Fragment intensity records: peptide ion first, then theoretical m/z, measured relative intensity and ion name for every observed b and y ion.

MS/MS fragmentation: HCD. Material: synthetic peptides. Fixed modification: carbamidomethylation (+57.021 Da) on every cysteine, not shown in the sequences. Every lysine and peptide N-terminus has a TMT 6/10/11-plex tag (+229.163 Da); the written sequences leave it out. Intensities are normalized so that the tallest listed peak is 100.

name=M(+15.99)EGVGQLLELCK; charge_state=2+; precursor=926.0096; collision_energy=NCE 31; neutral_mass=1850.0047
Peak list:
(376.276, 100) y1
(377.206, 32) b1
(506.248, 35) b2
(536.306, 88) y2
(563.270, 16) b3
(649.390, 84) y3
(662.338, 40) b4
(719.360, 15) b5
(778.433, 76) y4
(847.418, 30) b6
(891.517, 59) y5
(960.502, 23) b7
(1004.601, 34) y6
(1073.586, 18) b8
(1132.660, 9) y7
(1189.681, 58) y8
(1202.629, 14) b9
(1288.750, 10) y9
(1315.713, 11) b10
(1345.771, 27) y10
(1474.814, 18) y11

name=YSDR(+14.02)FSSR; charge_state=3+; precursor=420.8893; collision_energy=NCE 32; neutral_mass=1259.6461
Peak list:
(175.119, 42) y1
(248.629, 5) y4^2+
(262.151, 13) y2
(333.688, 100) y5^2+
(349.183, 37) y3
(383.208, 20) b4^2+
(391.201, 5) y6^2+
(393.234, 16) b1
(434.717, 10) y7^2+
(480.266, 18) b2
(496.251, 35) y4
(543.775, 9) b7^2+
(595.292, 55) b3

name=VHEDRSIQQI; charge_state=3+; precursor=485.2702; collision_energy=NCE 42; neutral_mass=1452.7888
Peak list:
(132.102, 41) y1
(233.652, 24) b2^2+
(260.160, 3) y2
(298.174, 9) b3^2+
(329.239, 93) b1
(355.687, 14) b4^2+
(433.738, 100) b5^2+
(466.298, 37) b2
(477.254, 80) b6^2+
(533.796, 44) b7^2+
(595.340, 16) b3
(597.825, 48) b8^2+
(661.854, 7) b9^2+
(710.367, 40) b4
(953.500, 3) b6
(1066.584, 4) b7

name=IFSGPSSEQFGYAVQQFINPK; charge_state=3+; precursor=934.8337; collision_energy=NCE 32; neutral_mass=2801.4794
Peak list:
(343.254, 10) b1
(376.276, 22) y1
(473.328, 100) y2
(490.323, 12) b2
(577.355, 7) b3
(587.371, 44) y3
(634.376, 9) b4
(700.456, 30) y4
(818.461, 9) b6
(847.524, 28) y5
(905.493, 9) b7
(975.582, 16) y6
(1034.536, 15) b8
(1036.536, 3) y16^2+
(1103.641, 17) y7
(1162.594, 20) b9
(1202.709, 7) y8
(1273.747, 5) y9
(1309.663, 11) b10
(1366.684, 14) b11
(1493.831, 2) y11
(1529.747, 8) b12
(1600.785, 10) b13
(1699.853, 6) b14
(1827.911, 2) b15